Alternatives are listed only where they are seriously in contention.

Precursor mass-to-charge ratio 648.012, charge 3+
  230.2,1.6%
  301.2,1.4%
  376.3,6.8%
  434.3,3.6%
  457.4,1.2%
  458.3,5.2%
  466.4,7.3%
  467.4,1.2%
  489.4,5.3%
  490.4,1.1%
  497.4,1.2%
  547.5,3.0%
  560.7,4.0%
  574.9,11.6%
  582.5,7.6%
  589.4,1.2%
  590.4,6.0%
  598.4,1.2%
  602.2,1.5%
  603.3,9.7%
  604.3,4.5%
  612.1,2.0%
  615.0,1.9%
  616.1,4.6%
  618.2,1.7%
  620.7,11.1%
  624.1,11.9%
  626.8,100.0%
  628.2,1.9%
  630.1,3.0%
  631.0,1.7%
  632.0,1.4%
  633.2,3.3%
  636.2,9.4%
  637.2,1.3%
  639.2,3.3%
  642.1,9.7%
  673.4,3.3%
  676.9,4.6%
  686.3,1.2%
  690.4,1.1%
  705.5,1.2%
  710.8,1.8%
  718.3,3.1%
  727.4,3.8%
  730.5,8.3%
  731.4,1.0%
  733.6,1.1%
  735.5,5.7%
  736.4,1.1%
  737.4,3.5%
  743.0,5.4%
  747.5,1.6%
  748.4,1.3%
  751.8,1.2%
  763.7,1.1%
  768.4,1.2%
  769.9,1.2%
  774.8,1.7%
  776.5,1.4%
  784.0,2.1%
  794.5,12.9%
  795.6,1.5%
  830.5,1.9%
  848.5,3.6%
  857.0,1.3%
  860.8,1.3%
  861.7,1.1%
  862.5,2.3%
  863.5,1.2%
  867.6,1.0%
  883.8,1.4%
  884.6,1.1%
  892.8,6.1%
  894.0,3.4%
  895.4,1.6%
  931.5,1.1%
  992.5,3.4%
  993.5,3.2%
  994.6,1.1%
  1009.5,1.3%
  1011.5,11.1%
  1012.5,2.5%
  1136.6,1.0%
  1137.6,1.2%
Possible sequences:
  (tmt)-IDTMGTYHGM(ox)TLK(tmt) 0.99
Cleavages seen: 9 of 12; From protein: Parafibromin (CDC73, Q6P1J9); Position in protein: 309-321; Taxon: Homo sapiens; Neutral mass: 1941.014 Da; Stretches of unproven order: I1-D2, T3-M4, G5-T6
Labelled peaks:
y1	376.3
y2	489.4
y3	590.4
y4	737.4
y5	794.5
y6++	466.4
y9++	626.8
y11++	743.0
b2	458.3
b6	848.5
b7	1011.5
b8++	574.9
b9++	603.3
b10++	676.9
b11++	727.4
b12++	784.0
b11-H2O++	718.3
p-H2O+++	642.1
y2 isotope	490.4
y5 isotope	795.6
b7 isotope	1012.5

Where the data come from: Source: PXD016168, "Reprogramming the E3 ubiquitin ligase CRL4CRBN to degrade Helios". The sample material stems from Homo sapiens. Conditions of this sample: run type: fraction series; strain: Jurkat; material: cells; health: T-cell acute lymphoblastic leukemia cell line; time: 4 hours; tmt channels: vehicle (DMSO) x3, ALV1 1 µM, ALV2 1 µM; fraction: 9. enzyme=trypsin. The instrument in this experiment was Orbitrap Fusion Lumos; ions were fragmented by CID. Fragment masses are of low resolution, good to about 0.5 m/z.